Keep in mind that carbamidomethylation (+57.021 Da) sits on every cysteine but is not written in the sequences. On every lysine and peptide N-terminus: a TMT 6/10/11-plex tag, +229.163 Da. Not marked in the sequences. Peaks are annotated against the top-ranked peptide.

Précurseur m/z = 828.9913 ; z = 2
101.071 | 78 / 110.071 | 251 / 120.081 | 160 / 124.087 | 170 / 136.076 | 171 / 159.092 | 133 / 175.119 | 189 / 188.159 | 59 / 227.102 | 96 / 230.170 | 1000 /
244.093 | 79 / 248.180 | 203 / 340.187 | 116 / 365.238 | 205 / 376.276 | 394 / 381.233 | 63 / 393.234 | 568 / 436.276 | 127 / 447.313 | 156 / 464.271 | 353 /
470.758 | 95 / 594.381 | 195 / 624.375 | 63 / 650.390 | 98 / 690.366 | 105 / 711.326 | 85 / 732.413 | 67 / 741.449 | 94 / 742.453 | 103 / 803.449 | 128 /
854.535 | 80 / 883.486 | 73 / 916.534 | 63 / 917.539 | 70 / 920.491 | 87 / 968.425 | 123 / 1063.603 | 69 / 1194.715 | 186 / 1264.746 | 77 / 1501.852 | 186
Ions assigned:
| m/z | ion |
|---|---|
| 120.081 | F immonium |
| 136.076 | Y immonium |
| 227.102 | internal-PE |
| 230.170 | intact tag |
| 340.187 | internal-PEL |
| 365.238 | a1 |
| 376.276 | y1 |
| 393.234 | b1 |
| 436.276 | a2 |
| 447.313 | y2 |
| 464.271 | b2 |
| 594.381 | y3 |
| 690.366 | b4 |
| 741.449 | y4 |
| 803.449 | b5 |
| 854.535 | y5 |
| 916.534 | b6 |
| 917.539 | b6 iso1 |
| 1063.603 | b7 |
| 1264.746 | y9 |
Ranking:
1. YAPELLFFAK (99%)
Monoisotopic mass: 1655.9693 Da; Mass error: -0.7 ppm; Explained intensity: 64%; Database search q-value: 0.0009; Protein: Albumin (ALB, P02768); Residues: 174-183; Organism: Homo sapiens; Precursor neutral mass: 1655.968 Da; Cleavage: one end was not made by the enzyme

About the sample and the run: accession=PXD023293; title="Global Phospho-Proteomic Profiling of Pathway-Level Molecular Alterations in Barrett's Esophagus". Organism(s): Homo sapiens. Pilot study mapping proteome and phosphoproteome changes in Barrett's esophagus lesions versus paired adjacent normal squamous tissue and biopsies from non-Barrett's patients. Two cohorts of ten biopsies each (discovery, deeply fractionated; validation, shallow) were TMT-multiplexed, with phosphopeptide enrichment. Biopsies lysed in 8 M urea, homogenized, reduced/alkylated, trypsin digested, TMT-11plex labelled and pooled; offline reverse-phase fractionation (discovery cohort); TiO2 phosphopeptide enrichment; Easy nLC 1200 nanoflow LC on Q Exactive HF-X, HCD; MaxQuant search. The sample: material: esophageal biopsy; multiplexed: Barrett's esophagus, paired adjacent normal and non-Barrett's control biopsies. The digesting enzyme was trypsin. Instrument = Q Exactive HF-X. These are deconvoluted peaks, so an ion of higher charge, the precursor included, can appear at its 1+ m/z.